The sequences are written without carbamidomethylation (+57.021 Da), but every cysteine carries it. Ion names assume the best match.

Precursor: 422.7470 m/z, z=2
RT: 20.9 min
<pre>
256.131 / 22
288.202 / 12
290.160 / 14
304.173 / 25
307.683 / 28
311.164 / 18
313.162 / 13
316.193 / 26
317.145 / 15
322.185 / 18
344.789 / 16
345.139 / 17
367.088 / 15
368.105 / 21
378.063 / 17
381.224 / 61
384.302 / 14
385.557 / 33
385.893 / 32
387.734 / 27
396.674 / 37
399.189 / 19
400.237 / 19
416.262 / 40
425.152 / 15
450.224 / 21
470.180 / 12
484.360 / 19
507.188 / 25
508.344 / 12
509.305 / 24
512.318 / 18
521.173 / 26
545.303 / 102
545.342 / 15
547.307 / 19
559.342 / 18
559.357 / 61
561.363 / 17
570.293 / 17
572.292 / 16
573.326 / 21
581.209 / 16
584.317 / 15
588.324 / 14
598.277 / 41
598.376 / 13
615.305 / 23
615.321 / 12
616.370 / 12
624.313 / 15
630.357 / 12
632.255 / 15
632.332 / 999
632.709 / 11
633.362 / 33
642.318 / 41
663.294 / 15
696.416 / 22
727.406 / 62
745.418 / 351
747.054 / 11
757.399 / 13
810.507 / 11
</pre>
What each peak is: {"288.20": "y2", "416.26": "y3", "545.30": "y4", "632.33": "y5", "745.42": "y6", "615.31": "y5-NH3", "727.41": "y6-H2O", "345.14": "internal-SEQ"}
Peptide matches:
* VLSEQLR	secure, 99%
Modifications: none
Mass error: -2.3 ppm
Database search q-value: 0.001
From protein: Aspartate-semialdehyde dehydrogenase (asd, A0A0H3CDS9)
Location: 176-182
Observed mass: 843.479 Da
Order not shown by the fragments: L6-R7

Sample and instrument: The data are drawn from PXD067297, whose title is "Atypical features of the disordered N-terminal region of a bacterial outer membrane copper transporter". Biological source: Caulobacter vibrioides NA1000. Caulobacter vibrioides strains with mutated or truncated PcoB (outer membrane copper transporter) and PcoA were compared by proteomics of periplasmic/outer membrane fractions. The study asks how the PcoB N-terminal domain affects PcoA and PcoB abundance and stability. For digestion, trypsin was used. The mass spectrometer was timsTOF Pro.